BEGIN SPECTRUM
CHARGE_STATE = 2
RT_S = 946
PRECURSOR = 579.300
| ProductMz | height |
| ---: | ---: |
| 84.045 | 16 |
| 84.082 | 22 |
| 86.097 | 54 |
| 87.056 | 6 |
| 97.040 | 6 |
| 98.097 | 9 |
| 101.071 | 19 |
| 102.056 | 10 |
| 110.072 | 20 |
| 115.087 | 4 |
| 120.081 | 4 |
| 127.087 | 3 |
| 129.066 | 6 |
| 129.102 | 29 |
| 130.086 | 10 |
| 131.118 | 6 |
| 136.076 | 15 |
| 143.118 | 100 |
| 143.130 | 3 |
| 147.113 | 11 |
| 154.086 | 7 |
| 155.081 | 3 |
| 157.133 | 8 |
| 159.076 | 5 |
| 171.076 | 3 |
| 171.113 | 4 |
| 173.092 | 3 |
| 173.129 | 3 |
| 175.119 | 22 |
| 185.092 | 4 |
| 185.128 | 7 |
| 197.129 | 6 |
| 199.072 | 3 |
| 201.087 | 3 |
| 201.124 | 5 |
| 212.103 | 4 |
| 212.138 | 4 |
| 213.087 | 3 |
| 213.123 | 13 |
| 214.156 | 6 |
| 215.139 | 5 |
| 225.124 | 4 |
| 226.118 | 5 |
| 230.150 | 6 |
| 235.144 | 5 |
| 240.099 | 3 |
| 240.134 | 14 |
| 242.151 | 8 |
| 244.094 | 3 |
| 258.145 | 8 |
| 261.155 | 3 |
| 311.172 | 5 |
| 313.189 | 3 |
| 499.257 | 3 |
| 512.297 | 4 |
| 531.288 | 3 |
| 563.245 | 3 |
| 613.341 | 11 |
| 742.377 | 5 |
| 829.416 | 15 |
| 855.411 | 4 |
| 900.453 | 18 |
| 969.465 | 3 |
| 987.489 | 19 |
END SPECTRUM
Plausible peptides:
  [+57.0215]-LSASETSLHR: 85%
  none of these: 15%
Elemental formula: C47H80N16O18; From protein: Early endosome antigen 1 (EEA1, Q15075); Protein positions: 353-362; Taxon: Homo sapiens; Observed mass: 1156.585 Da
Peak annotations:
mz,ion
84.045,imm. E-H2O
86.097,imm. L/I
102.056,imm. E
110.072,imm. H
143.118,a1
159.076,int SA
171.113,b1
173.129,int SL-CO
175.119,y1
201.124,int SL
230.150,a2
240.134,b2-H2O
258.145,b2
311.172,b3-H2O
512.297,y4
613.341,y5
829.416,y7
900.453,y8
987.489,y9

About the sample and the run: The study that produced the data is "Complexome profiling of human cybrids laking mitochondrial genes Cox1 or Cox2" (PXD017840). The material is from Homo sapiens. Experimental condition: run type: fraction series; strain: 143B osteosarcoma-derived cybrid; genotype: lacking mitochondrial MT-CO2 (Cox2); extract: blue-native gel slice, in-gel tryptic digest; fraction: 36. The enzyme used for digestion was trypsin. Precursors were fragmented using HCD; instrument: Q Exactive.